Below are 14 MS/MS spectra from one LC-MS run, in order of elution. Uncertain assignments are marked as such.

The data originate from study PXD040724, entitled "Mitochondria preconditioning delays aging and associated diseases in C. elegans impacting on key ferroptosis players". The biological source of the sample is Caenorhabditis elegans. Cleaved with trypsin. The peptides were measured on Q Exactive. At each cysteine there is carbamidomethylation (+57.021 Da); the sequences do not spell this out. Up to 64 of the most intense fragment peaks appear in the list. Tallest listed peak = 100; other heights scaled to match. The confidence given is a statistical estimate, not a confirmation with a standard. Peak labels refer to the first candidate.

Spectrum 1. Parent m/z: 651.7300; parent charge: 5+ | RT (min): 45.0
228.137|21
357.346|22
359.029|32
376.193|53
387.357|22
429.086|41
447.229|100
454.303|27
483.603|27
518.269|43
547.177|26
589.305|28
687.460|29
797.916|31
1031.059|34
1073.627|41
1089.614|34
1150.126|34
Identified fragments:
y4: 376.193
y5 +A: 447.229
y6 +A: 518.269
y7 +A: 589.305
Proposed peptides:
#1 QMLDPRPNNNVKPADDKAQSATTATAAAGGSR with an M+1 precursor, possible, 45%

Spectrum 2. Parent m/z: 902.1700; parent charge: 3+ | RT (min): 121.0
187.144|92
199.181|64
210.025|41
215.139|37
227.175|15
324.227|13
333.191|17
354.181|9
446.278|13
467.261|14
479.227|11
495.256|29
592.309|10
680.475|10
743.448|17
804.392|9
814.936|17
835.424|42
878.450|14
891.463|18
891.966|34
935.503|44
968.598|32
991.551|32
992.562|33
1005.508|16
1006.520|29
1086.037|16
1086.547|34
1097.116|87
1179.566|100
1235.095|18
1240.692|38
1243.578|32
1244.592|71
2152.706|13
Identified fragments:
y2 +WK: 333.191
y3 +I: 446.278
y6 +PTV: 743.448
y8 +PK: 968.598
y11 +TGN: 1240.692
y14^2 +CQ(deam)V: 814.936
y16^2 +LQ: 935.503
y19^2 +PII: 1097.116
b2 +LI: 227.175
b5-NH3: 495.256
b6-NH3: 592.309
a2: 199.181
int(PII): 324.227
Proposed peptides:
#1 LIGNNPIILQCQ(deam)VTGNPKPTVIWK, likely, 70%
#2 LIGNNPIILQ(deam)CQVTGNPKPTVIWK, unlikely, 10%
#3 LIGNNPIILQCQVTGN(deam)PKPTVIWK, unlikely, 5%
These differ only in where the modification sits.
Protein match: Hemicentin (him-4, G5EG33); Organism: Caenorhabditis elegans

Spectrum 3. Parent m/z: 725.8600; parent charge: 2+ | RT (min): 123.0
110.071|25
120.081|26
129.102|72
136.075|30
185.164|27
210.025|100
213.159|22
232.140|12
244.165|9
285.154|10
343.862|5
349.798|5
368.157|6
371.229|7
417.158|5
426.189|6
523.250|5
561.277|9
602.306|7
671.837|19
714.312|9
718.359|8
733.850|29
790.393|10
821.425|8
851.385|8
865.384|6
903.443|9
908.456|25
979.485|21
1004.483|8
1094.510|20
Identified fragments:
y4: 561.277
y6 +FI: 821.425
y7 +S: 908.456
y8 +A: 979.485
y9 +D: 1094.510
b3 +GIN: 285.154
imm(F): 120.081
Proposed peptides:
#1 GINADASFIEWAR with an M+1 precursor, confident, 99%
Mods: none; Monoisotopic mass: 1448.7048 Da; Intensity explained: 21%; Protein match: P-type domain-containing protein (aagr-1, Q19004); Organism: Caenorhabditis elegans; Order not shown by the fragments: G1-N3, F8-I9, E10-R13

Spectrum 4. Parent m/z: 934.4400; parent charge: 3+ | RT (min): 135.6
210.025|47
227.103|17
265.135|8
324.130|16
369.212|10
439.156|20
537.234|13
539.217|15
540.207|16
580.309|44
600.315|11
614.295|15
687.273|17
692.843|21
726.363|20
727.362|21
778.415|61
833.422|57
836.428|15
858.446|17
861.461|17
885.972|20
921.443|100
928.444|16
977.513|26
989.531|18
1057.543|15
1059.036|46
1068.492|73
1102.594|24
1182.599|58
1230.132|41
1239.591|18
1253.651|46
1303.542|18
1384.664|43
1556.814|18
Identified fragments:
y4: 580.309
y7 +PED: 921.443
y8 +F: 1068.492
y11 +STK: 1384.664
y11^2: 692.843
y14^2 +PAI: 833.422
y18^2: 1057.543
b3 +DAH: 324.130
b4 +D: 439.156
b5 +T: 540.207
b6 +F: 687.273
b12: 1303.542
parent-NH3^3: 928.444
int(PE): 227.103
int(PAIS): 369.212
Proposed peptides:
#1 DAHDTFFVSDPAISTKFPEDYLER with an M+1 precursor, probable, 90%
Mods: none; Monoisotopic mass: 2799.3028 Da; Intensity explained: 46%; Protein match: phenylalanine--tRNA ligase (fars-1, Q9GYS8); Organism: Caenorhabditis elegans; Order not shown by the fragments: D1-H3, F7-D10, P11-A12, S14-K16, P18-D20, Y21-R24

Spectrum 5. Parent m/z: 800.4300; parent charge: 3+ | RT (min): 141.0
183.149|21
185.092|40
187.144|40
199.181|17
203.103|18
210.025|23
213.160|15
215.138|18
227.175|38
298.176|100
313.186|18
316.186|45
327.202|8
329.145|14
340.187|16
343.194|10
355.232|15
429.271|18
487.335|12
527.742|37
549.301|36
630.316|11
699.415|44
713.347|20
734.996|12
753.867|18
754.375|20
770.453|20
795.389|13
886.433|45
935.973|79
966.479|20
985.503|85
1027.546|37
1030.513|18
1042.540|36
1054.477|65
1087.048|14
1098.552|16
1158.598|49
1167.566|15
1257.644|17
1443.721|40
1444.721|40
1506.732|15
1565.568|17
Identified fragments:
y4: 487.335
y6 +PD: 699.415
y7 +A: 770.453
y9 +QE: 1027.546
y10 +M: 1158.598
y11 +V: 1257.644
y13 +AD: 1443.721
y16^2 +DNV: 886.433
y17^2 +V: 935.973
y18^2 +V: 985.503
b2 +TT: 203.103
b3 +L: 316.186
b4 +L: 429.271
b2-H2O: 185.092
b3-H2O: 298.176
int(TL-CO): 187.144
int(LL-CO): 199.181
int(LV): 213.160
int(TL): 215.138
int(LL): 227.175
int(VDN): 329.145
y13 M+1: 1444.721
Proposed peptides:
#1 TTLLVVDNVADVMQEAPDKLAR with an M+1 precursor, confident, 99%
Mods: none; Monoisotopic mass: 2397.2574 Da; Intensity explained: 63%; Protein match: Uncharacterized protein ZK1073.1 (ZK1073.1, O02485); Organism: Caenorhabditis elegans; Order not shown by the fragments: D7-V9, A10-D11, Q14-E15, P17-D18, K19-R22

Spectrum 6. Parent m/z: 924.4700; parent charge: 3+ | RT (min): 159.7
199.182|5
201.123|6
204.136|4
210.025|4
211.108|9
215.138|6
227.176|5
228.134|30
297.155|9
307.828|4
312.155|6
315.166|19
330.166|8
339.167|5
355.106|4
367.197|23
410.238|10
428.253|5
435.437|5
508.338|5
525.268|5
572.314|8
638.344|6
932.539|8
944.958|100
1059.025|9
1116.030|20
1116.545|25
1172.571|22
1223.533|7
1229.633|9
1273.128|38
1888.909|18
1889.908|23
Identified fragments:
y2 +GK: 204.136
y3 +Y: 367.197
y16: 1888.909
y16^2: 944.958
y18^2 +N(deam)I: 1059.025
y19^2 +N: 1116.030
y20^2 +L: 1172.571
b2 +VQ: 228.134
b3 +S: 315.166
b4 +L: 428.253
b2-NH3: 211.108
b3-H2O: 297.155
b4-H2O: 410.238
b6-NH3: 638.344
int(LL-CO): 199.182
int(SL): 201.123
int(LL): 227.176
y16 M+1: 1889.908
Proposed peptides:
#1 VQSLLNN(deam)IPFSSQEIDRFESVYGK, possible, 60%
#2 VQSLLN(deam)NIPFSSQEIDRFESVYGK, unlikely, 25%
These differ only in where the modification sits.
Protein match: Vitellogenin-6 (vit-6, P18948); Organism: Caenorhabditis elegans

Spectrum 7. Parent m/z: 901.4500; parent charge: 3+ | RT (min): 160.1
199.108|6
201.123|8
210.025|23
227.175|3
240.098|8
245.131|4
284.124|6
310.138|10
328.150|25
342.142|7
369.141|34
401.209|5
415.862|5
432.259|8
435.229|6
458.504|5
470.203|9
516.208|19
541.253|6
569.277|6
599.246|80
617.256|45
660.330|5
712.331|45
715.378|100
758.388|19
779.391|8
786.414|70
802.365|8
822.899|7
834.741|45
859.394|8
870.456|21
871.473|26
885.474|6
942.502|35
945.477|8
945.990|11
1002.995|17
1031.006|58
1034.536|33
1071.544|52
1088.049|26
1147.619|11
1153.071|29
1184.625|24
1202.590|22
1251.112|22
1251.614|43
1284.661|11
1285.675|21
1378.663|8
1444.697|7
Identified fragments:
y6: 758.388
y7 +L: 871.473
y8 +Y: 1034.536
y9 +L: 1147.619
y11 +CH: 1444.697
y12^2 +L: 779.391
y17^2: 1031.006
y20^2 +TEL: 1202.590
y21^2 +P: 1251.112
b2 +SL: 201.123
y14-H2O^2: 870.456
int(PTE-H2O): 310.138
int(PTE): 328.150
y21^2 M+1: 1251.614
Proposed peptides:
#1 SLPTELGDMISLCHLYLNNNQLR with an M+1 precursor, probable, 90%
Mods: only the fixed ones; Monoisotopic mass: 2700.3364 Da; Intensity explained: 28%; Protein match: poly(A)-specific ribonuclease (ccr-4, Q9U1P4); Organism: Caenorhabditis elegans; Order not shown by the fragments: S1-L2, T4-L6, G7-S11, C13-H14, N18-R23

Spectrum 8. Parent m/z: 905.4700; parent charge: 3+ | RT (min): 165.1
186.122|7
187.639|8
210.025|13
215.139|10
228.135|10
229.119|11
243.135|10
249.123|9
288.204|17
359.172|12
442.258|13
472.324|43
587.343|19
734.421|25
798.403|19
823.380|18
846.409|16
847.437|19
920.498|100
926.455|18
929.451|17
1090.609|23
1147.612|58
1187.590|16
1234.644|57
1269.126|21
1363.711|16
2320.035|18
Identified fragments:
y2 +IR: 288.204
y4 +AL: 472.324
y5 +D: 587.343
y6 +F: 734.421
y7 +W: 920.498
y9 +GI: 1090.609
y10 +G: 1147.612
y11 +S: 1234.644
y12 +E: 1363.711
b2 +GK: 186.122
int(LE-CO): 215.139
int(GGI): 228.135
int(DL): 229.119
int(LE): 243.135
int(QMV): 359.172
Proposed peptides:
#1 GKLQMVNTSYDLESGGIWFDALIR with an M+1 precursor, likely, 80%
#2 GKLQMVN(deam)TSYDLESGGIWFDALIR, unlikely, 10%
The 1 Da shift has two readings: isotope or deamidation.
Protein match: Heat shock protein 110 (hsp-110, Q05036); Organism: Caenorhabditis elegans

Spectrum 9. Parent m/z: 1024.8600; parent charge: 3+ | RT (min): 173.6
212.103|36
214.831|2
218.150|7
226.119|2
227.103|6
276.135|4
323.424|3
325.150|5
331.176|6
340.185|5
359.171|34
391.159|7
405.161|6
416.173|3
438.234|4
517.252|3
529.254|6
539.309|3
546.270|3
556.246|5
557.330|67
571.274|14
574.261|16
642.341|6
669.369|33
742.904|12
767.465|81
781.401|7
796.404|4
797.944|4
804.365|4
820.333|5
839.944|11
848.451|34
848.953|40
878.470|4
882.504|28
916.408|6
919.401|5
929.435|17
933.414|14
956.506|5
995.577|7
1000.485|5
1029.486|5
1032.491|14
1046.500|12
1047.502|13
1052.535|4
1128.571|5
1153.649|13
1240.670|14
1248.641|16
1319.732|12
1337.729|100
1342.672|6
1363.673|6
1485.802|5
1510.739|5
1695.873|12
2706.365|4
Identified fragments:
y2 +AK: 218.150
y5 +PEI: 557.330
y7 +PI: 767.465
y9 +ID: 995.577
y11 +GT: 1153.649
y12 +S: 1240.670
y13 +P: 1337.729
y13^2: 669.369
y14^2 +F: 742.904
y16^2 +PN: 848.451
b6: 642.341
y13-H2O: 1319.732
y16-NH3^2: 839.944
int(PN): 212.103
int(PE): 227.103
int(IPE): 340.185
int(PNF): 359.171
int(PSGTID): 571.274
y16^2 M+1: 848.953
Proposed peptides:
#1 LIDSNVCM(ox)LVGSAPNFPSGTIDPIPEIAK with an M+1 precursor, likely, 80%
#2 LIDSNVCMLVGSAP(ox)NFPSGTIDPIPEIAK with an M+1 precursor, unlikely, 5%
These differ only in where the modification sits.
Protein match: Sphingosine-1-phosphate lyase (spl-1, Q9Y194); Organism: Caenorhabditis elegans

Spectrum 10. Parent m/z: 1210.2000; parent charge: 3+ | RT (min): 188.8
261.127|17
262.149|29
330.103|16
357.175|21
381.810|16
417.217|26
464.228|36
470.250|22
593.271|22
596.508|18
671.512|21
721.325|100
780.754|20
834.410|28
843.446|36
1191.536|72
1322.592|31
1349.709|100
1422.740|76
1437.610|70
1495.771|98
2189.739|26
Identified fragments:
y2 +SR: 262.149
y4 +AM: 464.228
y5 +E: 593.271
y6 +Q: 721.325
y7 +I: 834.410
y10 +NNE: 1191.536
y11 +M: 1322.592
y12 +D: 1437.610
b7: 843.446
b4-NH3: 470.250
b6-NH3^2: 357.175
Proposed peptides:
#1 KMNIDQIEDLQDQMEDMLDMNNEIQEAMSR with an M+1 precursor, likely, 80%

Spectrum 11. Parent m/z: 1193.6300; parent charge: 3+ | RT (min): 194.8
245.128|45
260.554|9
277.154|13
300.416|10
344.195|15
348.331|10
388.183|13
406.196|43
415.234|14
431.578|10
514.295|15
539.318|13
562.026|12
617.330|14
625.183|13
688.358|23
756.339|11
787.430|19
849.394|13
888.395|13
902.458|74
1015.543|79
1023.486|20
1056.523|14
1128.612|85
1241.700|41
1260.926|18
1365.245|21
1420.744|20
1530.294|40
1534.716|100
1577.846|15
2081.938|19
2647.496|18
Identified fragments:
y5: 617.330
y6 +A: 688.358
y7 +V: 787.430
y8 +D: 902.458
y9 +L: 1015.543
y10 +L: 1128.612
y11 +L: 1241.700
y25^2: 1365.245
y28^2 +SDQ: 1530.294
b3 +ELY: 406.196
b7: 849.394
y26-NH3^2: 1420.744
y29-H2O^2: 1577.846
b3-H2O: 388.183
b8-H2O: 888.395
int(LY): 277.154
Proposed peptides:
#1 ELYLSDQGLQDIHGVEPLTN(deam)LLLLDVANNEIK with an M+1 precursor, likely, 70%
#2 ELYLSDQGLQ(deam)DIHGVEPLTNLLLLDVANNEIK with an M+1 precursor, unlikely, 20%
Protein match: Protein phosphatase 1 regulatory subunit SDS22 homolog (sds-22, P45969); Organism: Caenorhabditis elegans

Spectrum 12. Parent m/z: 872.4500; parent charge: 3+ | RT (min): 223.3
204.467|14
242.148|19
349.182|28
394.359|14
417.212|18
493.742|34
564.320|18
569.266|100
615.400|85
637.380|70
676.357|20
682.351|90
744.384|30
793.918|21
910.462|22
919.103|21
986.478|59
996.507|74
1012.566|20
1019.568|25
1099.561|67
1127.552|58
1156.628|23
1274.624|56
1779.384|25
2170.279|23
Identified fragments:
y3 +SSR: 349.182
y5 +GY: 569.266
y6 +I: 682.351
y9 +SNI: 996.507
y10 +M: 1127.552
y11 +F: 1274.624
b9: 986.478
b9^2: 493.742
b10 +I: 1099.561
b13^2 +LQF: 744.384
int(IQ): 242.148
Proposed peptides:
#1 KADEETIQAILQFMSNIIGYSSR with an M+1 precursor, probable, 90%
Mods: none; Monoisotopic mass: 2613.3109 Da; Intensity explained: 59%; Protein match: Exportin-T (xpo-3, W6RQY2); Organism: Caenorhabditis elegans; Order not shown by the fragments: K1-A9, L11-Q12, S15-I17, G19-Y20, S21-R23

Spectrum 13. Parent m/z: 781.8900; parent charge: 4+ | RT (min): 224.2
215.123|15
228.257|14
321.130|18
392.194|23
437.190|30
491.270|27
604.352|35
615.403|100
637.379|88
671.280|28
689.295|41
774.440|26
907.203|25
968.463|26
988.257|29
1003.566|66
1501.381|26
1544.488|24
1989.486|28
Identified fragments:
y3 +MNK: 392.194
y4 +V: 491.270
y5 +I: 604.352
y10: 1003.566
b6: 689.295
b6-H2O: 671.280
Proposed peptides:
#1 NVCDTVLMDFDALVAAQSGLGTAAVIVMNK with an M+1 precursor, possible, 45%
#2 NVCDTVLMDFDALVAAQ(deam)SGLGTAAVIVMNK, unlikely, 10%
The 1 Da shift has two readings: isotope or deamidation.

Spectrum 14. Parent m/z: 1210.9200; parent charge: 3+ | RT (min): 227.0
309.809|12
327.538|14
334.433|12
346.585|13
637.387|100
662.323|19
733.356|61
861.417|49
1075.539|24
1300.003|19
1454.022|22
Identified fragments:
y6: 662.323
y7 +A: 733.356
y8 +Q: 861.417
y10 +TL: 1075.539
Proposed peptides:
#1 CLVDYESYSIALQVLSDIVEQETLQASQSNAR with an M+1 precursor, possible, 40%
#2 CLVDYESYSIALQ(deam)VLSDIVEQETLQASQSNAR, unlikely, 10%
#3 CLVDYESYSIALQVLSDIVEQ(deam)ETLQASQSNAR, unlikely, 10%
The 1 Da shift has two readings: isotope or deamidation.